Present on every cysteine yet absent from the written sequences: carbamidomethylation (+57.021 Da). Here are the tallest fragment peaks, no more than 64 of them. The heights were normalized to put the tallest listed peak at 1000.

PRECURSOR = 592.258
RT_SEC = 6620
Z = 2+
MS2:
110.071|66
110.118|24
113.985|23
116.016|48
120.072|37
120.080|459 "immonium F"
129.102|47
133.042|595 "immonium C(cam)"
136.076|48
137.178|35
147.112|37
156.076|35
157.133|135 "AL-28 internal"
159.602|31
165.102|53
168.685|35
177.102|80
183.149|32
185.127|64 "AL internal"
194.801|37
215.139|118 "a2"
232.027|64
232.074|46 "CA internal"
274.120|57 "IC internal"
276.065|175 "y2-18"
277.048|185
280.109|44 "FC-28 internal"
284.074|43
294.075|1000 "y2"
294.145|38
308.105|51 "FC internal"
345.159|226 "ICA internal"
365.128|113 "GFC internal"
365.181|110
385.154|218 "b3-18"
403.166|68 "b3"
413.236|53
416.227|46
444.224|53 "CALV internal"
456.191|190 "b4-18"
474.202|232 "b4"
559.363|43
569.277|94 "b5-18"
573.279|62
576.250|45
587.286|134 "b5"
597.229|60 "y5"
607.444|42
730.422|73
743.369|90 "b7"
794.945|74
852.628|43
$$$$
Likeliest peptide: EICALVGFCD [near certain, 99%]
Calculated mass: 1182.5049 Da
Backbone bonds with an ion: 5 of 9
Organism: Homo sapiens
Neutral mass: 1182.501 Da
Termini: one end was not made by the enzyme
Residues whose order the peaks leave open: E1-C3, V6-G7, C9-D10

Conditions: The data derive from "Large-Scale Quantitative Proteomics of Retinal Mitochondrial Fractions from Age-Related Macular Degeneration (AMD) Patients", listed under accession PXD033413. The sample derives from Homo sapiens. Sample conditions: material: retinal pigment epithelium, organelle-enriched fraction; clinical group: early AMD (Minnesota Grading System stage 2). enzyme=trypsin. MS instrument: Orbitrap Fusion Lumos.